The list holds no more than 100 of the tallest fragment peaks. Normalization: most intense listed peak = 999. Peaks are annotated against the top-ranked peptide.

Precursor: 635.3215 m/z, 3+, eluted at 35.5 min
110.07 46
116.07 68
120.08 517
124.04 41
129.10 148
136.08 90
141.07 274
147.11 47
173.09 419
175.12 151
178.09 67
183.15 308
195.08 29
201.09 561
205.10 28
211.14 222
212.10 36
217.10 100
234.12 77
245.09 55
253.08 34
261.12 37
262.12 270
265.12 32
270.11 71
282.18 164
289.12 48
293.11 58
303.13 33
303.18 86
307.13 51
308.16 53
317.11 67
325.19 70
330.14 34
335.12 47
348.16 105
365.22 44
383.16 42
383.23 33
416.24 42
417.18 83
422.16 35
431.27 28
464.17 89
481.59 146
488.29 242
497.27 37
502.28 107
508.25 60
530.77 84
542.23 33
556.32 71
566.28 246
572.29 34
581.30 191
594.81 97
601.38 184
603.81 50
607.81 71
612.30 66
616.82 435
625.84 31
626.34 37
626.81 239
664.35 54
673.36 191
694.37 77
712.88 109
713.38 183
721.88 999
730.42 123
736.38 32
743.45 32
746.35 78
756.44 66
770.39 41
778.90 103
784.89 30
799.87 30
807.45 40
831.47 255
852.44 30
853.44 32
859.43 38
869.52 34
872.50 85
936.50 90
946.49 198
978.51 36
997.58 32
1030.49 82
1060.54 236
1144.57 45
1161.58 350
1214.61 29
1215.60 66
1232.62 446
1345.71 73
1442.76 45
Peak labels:
- F immonium, 120.08
- a2, 173.09
- y1, 175.12
- int(PL-CO), 183.15
- b2, 201.09
- int(PL), 211.14
- int(NP), 212.10
- int(FN-CO), 234.12
- int(FN), 262.12
- int(PLA), 282.18
- y2, 303.18
- int(NPL), 325.19
- b3-H2O, 330.14
- b3, 348.16
- int(PLAT), 383.23
- y7++, 416.24
- y3, 431.27
- y4, 488.29
- int(PLATN), 497.27
- y9++, 530.77
- b5-NH3, 542.23
- y10-H2O++, 572.29
- y10++, 581.30
- y5, 601.38
- y11-H2O++, 607.81
- int(PLATND), 612.30
- y11++, 616.82
- y12-H2O++, 664.35
- y12++, 673.36
- y13-H2O++, 712.88
- y13-NH3++, 713.38
- y13++, 721.88
- y6, 730.42
- y14-NH3++, 770.39
- y14++, 778.90
- y7, 831.47
- y15++, 852.44
- y8, 946.49
- y9, 1060.54
- y10-NH3, 1144.57
- y10, 1161.58
- y11-H2O, 1214.61
- y11-NH3, 1215.60
- y11, 1232.62
- y12, 1345.71
- y13, 1442.76
Top hit: GE[Methyl]FNPLATNDTELGKQR 90%
Chemical formula: C81H130N24O29 | Precursor error: -0.5 ppm | Matched intensity: 68% | Backbone bonds with an ion: 15 of 16 | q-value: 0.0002 | Measured neutral mass: 1902.943 Da

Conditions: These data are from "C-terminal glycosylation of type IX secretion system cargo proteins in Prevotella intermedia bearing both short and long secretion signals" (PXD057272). Species of origin: Prevotella intermedia ATCC 25611 = DSM 20706. Recorded for this sample: strain: ATCC 25611; medium: brain-heart infusion and tryptic soy broth with hemin, vitamin K and cysteine; time: 24 h growth. enzyme=trypsin. Measurements were performed with Orbitrap Fusion Lumos as the instrument.